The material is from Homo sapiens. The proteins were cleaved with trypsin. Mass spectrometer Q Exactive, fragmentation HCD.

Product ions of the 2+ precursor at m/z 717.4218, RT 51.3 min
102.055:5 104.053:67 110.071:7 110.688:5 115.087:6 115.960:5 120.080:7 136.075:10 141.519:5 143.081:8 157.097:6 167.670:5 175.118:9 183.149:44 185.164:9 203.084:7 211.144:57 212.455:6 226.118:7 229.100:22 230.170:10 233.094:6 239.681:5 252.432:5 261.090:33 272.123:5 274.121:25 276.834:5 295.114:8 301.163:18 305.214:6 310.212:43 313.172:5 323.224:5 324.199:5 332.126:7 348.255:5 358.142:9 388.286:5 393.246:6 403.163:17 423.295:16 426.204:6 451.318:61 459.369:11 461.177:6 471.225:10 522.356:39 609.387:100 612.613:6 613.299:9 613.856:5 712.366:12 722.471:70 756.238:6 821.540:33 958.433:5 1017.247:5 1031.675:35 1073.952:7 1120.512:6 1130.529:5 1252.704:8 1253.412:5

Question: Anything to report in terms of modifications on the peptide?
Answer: Yes. To report: a TMTpro tag on K11.

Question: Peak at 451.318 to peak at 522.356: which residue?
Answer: The spacing of 71.038 matches alanine (A), whose residue mass is 71.037.

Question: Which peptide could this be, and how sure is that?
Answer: AAMEPIVISAK[TMTpro]
P(correct): 99%

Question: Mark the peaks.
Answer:
- 451.318: y1
- 522.356: y2
- 609.387: y3
- 722.471: y4
- 821.540: y5
- 1031.675: y7
- 143.081: b2
- 274.121: b3
- 403.163: b4
- 613.299: b6
- 712.366: b7
- 115.087: a2
- 183.149: int PI-CO
- 203.084: int AM
- 211.144: int PI
- 233.094: int ME-CO
- 261.090: int ME
- 310.212: int PIV
- 332.126: int AME
- 358.142: int MEP
- 423.295: int PIVI
- 471.225: int MEPI
- 102.055: imm E
- 104.053: imm M
- 305.214: whole tag